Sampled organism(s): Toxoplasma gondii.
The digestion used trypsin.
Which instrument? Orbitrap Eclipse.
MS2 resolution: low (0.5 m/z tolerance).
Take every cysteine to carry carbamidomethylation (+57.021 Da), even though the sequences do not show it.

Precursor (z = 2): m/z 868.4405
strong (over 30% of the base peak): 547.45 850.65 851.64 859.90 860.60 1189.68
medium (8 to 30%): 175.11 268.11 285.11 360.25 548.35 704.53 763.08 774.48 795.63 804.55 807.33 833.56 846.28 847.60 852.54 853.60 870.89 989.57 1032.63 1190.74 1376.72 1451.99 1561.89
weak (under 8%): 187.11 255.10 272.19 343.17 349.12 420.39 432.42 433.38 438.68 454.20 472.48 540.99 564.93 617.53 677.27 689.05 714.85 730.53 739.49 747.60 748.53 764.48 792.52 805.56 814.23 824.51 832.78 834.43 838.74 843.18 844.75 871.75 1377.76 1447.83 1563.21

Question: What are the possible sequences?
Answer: KRFDSIGVENTEANR, probability 99%

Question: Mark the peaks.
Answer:
175.11	y1
268.11	b2-NH3
272.19	y2-NH3
285.11	b2
343.17	y3-NH3
360.25	y3
432.42	b3
547.45	b4
548.35	b4+i
617.53	b5-NH3
704.53	y6
730.53	b6-NH3
747.60	b6
795.63	y14-H2O^2
804.55	b7
805.56	b7+i
833.56	y7
834.43	y7+i
859.90	p-H2O^2
989.57	y9
1032.63	b9
1189.68	y11
1190.74	y11+i
1376.72	b12
1377.76	b12+i
1447.83	b13
1451.99	y13
1561.89	b14